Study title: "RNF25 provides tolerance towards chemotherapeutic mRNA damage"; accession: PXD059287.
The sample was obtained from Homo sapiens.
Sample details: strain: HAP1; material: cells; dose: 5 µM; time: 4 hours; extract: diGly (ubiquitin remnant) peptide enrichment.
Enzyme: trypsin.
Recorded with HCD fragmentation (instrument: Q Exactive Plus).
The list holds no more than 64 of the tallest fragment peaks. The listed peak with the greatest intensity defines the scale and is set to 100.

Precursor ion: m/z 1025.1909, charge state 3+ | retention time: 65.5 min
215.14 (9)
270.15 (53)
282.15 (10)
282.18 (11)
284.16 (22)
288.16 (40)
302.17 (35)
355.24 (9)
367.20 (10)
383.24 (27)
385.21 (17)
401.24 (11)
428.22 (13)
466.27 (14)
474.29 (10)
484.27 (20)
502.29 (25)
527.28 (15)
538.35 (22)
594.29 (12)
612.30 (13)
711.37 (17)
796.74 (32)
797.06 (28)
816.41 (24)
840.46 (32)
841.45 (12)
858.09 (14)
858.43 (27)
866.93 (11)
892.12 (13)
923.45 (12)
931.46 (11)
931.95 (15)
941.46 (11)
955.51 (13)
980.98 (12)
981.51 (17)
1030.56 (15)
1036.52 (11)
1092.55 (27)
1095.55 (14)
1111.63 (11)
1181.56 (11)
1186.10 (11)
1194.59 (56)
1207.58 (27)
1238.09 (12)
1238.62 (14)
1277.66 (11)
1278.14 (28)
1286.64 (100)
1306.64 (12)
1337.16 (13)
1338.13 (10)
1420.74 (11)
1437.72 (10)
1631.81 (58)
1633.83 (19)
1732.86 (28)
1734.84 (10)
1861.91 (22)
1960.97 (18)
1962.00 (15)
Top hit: TVSLTPSPTTQVETPDLVDHDNTSPLFR(+6) 99%
Modified residues: a heavy SILAC label on R28
Elemental formula: C127[13C]6H211N35O48
Theoretical neutral mass: 3072.5347 Da
Intensity explained: 71%
Cleavages seen: 16 of 27
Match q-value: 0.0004
Protein: Tyrosine-protein phosphatase non-receptor type 12 (PTPN12, Q05209)
Protein's organism: Homo sapiens
Measured neutral mass: 3072.551 Da
Order taken from the database: T1-S3, P8-T9, T10-Q11, P15-L17, N22-S24, P25-R28
Fragment ions:
215.14 (9) "internal LT"
270.15 (53) "b3-H2O"
282.15 (10) "internal PSP"
282.18 (11) "unassigned"
284.16 (22) "internal SLT-H2O"
288.16 (40) "b3"
302.17 (35) "internal SLT"
355.24 (9) "unassigned"
367.20 (10) "unassigned"
383.24 (27) "b4-H2O"
385.21 (17) "unassigned"
401.24 (11) "b4"
428.22 (13) "internal PTTQ"
466.27 (14) "unassigned"
474.29 (10) "a5"
484.27 (20) "b5-H2O"
502.29 (25) "b5"
527.28 (15) "internal PTTQV"
538.35 (22) "y4"
594.29 (12) "unassigned"
612.30 (13) "internal PSPTTQ"
711.37 (17) "unassigned"
796.74 (32) "unassigned"
797.06 (28) "unassigned"
816.41 (24) "y14 2+"
840.46 (32) "y7"
841.45 (12) "unassigned"
858.09 (14) "unassigned"
858.43 (27) "y15-NH3 2+"
866.93 (11) "y15 2+"
892.12 (13) "unassigned"
923.45 (12) "unassigned"
931.46 (11) "y16 2+"
931.95 (15) "y16 2+ isotope"
941.46 (11) "unassigned"
955.51 (13) "y8"
980.98 (12) "y17 2+"
981.51 (17) "unassigned"
1030.56 (15) "unassigned"
1036.52 (11) "y18-NH3 2+"
1092.55 (27) "y9"
1095.55 (14) "y19 2+"
1111.63 (11) "unassigned"
1181.56 (11) "unassigned"
1186.10 (11) "y21-NH3 2+"
1194.59 (56) "y21 2+"
1207.58 (27) "y10"
1238.09 (12) "y22 2+"
1238.62 (14) "unassigned"
1277.66 (11) "unassigned"
1278.14 (28) "y23-NH3 2+"
1286.64 (100) "y23 2+"
1306.64 (12) "y11"
1337.16 (13) "y24 2+"
1338.13 (10) "unassigned"
1420.74 (11) "unassigned"
1437.72 (10) "unassigned"
1631.81 (58) "y14"
1633.83 (19) "unassigned"
1732.86 (28) "y15"
1734.84 (10) "unassigned"
1861.91 (22) "y16"
1960.97 (18) "y17"
1962.00 (15) "unassigned"